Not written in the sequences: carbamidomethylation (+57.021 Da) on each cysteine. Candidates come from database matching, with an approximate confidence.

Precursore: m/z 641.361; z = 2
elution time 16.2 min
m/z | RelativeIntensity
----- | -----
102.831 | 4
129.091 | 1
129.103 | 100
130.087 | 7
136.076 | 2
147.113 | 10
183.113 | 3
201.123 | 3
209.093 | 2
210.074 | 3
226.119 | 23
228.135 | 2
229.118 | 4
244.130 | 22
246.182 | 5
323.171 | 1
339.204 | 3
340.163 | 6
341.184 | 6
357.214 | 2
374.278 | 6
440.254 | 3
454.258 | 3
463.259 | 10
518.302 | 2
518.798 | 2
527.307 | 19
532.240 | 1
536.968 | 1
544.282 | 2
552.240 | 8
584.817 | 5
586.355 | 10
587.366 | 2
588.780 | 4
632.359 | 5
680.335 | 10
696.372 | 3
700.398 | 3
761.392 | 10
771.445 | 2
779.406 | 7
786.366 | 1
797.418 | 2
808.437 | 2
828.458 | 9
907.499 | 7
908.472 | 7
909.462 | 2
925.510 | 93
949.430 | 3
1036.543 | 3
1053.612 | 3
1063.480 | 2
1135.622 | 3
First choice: IDKPGANPDKVK
Confidence in the match: 99%
Lower-ranked matches: none found
Modified residues: none; Monoisotopic mass: 1280.7089 Da; Share of listed intensity explained: 85%; Bonds covered: 10 of 11; Protein's organism: Clostridioides difficile; Order taken from the database: P8-D9
Fragment annotation: y1-18 = 129.103, y9 = 925.510, internal PGA = 226.119, internal DK = 244.130, y10^2 = 527.307, y9^2 = 463.259, y5 = 586.355, y1 = 147.113, y8 = 828.458, internal PGANPD = 552.240, y9-18 = 907.499, y9-17 = 908.472, y1-17 = 130.087, y3 = 374.278, internal DKP = 341.184, internal PGAN = 340.163, y2 = 246.182, prec-18^2 = 632.359, y11^2 = 584.817, b2 = 229.118, internal PDKV = 440.254, y6 = 700.398, b3-18 = 339.204, b11 = 1135.622, y10 = 1053.612, a2 = 201.123, b7 = 696.372, b10 = 1036.543, b3 = 357.214, y10-17^2 = 518.798, y10-18^2 = 518.302, y7 = 771.445

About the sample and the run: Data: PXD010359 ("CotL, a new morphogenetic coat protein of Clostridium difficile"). Sample species: Clostridioides difficile 630. Recorded for this sample: strain: 630; material: spores; extract: total spore proteins, urea 8 M. The protein sample was treated with trypsin for digestion. The instrument was Q Exactive HF, and the fragmentation method was HCD.